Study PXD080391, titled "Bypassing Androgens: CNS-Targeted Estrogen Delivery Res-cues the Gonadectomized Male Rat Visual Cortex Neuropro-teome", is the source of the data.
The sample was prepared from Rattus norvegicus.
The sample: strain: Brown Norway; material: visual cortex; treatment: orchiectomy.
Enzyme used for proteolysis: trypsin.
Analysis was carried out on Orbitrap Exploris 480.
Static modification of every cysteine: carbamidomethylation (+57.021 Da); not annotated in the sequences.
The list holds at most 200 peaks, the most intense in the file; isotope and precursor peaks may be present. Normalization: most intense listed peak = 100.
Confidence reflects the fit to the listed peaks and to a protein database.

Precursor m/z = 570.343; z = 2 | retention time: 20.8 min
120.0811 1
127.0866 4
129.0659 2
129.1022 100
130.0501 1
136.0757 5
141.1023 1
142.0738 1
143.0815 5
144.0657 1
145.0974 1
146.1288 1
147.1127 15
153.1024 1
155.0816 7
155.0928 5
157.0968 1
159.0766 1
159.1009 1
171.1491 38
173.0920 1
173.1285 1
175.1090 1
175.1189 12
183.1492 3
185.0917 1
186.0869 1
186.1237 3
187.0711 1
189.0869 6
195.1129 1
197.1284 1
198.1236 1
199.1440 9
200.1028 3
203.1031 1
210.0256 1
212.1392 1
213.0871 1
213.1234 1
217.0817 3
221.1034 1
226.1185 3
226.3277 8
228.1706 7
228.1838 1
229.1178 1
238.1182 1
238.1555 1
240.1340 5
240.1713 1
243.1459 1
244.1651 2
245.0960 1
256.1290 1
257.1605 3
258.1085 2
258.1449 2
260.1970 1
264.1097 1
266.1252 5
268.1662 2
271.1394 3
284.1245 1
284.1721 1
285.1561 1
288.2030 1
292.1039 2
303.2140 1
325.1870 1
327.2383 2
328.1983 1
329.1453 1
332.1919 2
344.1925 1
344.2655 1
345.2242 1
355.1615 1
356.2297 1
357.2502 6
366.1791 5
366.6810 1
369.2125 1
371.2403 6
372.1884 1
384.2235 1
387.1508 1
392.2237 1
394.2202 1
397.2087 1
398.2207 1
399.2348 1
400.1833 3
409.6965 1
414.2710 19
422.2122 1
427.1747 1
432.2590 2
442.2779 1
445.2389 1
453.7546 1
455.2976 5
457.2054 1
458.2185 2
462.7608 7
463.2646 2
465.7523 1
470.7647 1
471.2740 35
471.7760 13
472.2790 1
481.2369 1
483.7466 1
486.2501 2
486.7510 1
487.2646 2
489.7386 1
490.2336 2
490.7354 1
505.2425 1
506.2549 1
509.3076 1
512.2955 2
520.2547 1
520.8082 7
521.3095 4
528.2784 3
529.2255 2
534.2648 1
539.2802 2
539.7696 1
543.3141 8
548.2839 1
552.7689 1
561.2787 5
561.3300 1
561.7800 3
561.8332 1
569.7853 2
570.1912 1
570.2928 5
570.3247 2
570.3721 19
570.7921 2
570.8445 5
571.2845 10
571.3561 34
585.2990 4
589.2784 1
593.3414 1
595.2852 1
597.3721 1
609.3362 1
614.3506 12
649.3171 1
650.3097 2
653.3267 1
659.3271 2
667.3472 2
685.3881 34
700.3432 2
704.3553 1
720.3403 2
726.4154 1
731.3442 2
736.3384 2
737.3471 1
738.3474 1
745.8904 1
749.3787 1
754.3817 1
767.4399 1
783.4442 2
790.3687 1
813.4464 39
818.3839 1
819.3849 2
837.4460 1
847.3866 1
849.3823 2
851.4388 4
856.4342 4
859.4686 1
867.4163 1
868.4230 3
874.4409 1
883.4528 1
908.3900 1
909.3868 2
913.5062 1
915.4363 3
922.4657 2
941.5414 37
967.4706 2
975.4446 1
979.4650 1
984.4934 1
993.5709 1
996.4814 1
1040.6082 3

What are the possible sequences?
VVKQAAEGPLK, probability 0.99

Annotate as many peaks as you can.
127.09	internal-GP-CO
129.10	y1-H2O
143.08	internal-AA
147.11	y1
155.08	internal-GP
159.08	internal-EG-CO
171.15	a2
187.07	internal-EG
199.14	b2
200.10	internal-QA
228.17	internal-VK
257.16	internal-KQ
258.11	internal-AEG
260.20	y2
268.17	internal-GPL
271.14	internal-QAA
284.12	internal-EGP
327.24	b3
328.20	internal-KQA
329.15	internal-AAEG
355.16	internal-AEGP
356.23	internal-VKQ
357.25	y3
392.22	b8^2
397.21	internal-EGPL
398.22	y8-H2O^2
399.23	internal-KQAA
400.18	internal-QAAE
414.27	y4
455.30	b4
462.76	y9-NH3^2
463.26	y9-NH3^2 isotope
471.27	y9^2
471.78	y9^2 isotope
472.28	y9^2 2nd isotope
509.31	b5-NH3
512.30	y10-NH3^2
520.81	y10^2
521.31	y10^2 isotope
543.31	y5
561.83	prec-NH3^2
597.37	b6
614.35	y6
685.39	y7
726.42	b7
813.45	y8
941.54	y9
993.57	b10
1040.61	y10
Further peaks fit a co-eluting peptide: SEGKKPGIGDSGCSAVR [z=3] - y1 175.12, b2 217.08, y3 345.22, y4 432.26, y7 736.34, y9 908.39